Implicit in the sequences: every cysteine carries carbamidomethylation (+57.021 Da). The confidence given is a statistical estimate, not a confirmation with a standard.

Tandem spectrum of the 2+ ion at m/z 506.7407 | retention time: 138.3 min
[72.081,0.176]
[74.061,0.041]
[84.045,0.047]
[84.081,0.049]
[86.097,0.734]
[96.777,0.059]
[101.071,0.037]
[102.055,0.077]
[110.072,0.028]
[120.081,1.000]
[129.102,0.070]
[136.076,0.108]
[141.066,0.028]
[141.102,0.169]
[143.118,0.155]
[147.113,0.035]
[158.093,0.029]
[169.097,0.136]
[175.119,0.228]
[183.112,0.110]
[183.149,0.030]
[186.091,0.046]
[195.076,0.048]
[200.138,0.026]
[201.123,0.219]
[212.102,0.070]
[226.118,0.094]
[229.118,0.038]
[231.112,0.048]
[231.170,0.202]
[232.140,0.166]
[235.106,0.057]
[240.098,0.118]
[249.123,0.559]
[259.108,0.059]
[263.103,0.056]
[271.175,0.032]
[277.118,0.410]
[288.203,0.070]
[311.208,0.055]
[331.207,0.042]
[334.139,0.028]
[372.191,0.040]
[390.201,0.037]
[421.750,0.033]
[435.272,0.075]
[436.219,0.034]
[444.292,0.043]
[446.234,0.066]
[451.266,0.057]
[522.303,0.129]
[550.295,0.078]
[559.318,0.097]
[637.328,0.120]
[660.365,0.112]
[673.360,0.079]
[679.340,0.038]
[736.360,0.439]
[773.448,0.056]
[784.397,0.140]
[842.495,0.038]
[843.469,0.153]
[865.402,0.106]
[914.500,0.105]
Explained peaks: 175.119 y1 +R | 288.203 y2 +L | 435.272 y3 +F | 550.295 y4 +D | 679.340 y5 +E | 736.360 y6 +G | 865.402 y7 +E | 277.118 b2 +FE | 334.139 b3 +G | 158.093 y1-NH3 | 271.175 y2-NH3 | 259.108 b2-H2O | 249.123 a2 | 235.106 int DF-CO | 263.103 int DF | 84.045 E-H2O immonium | 86.097 L/I immonium | 102.055 E immonium | 120.081 F immonium
Interpretation: FEGEDFLR
How sure: firm
Lower-ranked matches: -
Formula: C46H65N11O15; Precursor error: +0.7 ppm; Explained intensity: 52%; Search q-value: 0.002; Neutral mass: 1011.467 Da; Termini: one end was not made by the enzyme

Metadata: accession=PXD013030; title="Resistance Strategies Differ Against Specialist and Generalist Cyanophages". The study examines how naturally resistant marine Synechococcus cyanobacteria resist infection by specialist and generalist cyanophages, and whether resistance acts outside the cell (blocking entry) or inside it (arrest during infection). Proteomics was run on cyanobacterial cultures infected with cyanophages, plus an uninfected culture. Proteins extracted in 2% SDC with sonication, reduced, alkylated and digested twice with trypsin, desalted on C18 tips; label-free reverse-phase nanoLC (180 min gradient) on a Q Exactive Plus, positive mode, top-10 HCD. Sample conditions: organism: Synechococcus; treatment: cyanophage infection. Digestion: trypsin. Note that fragmentation was by HCD.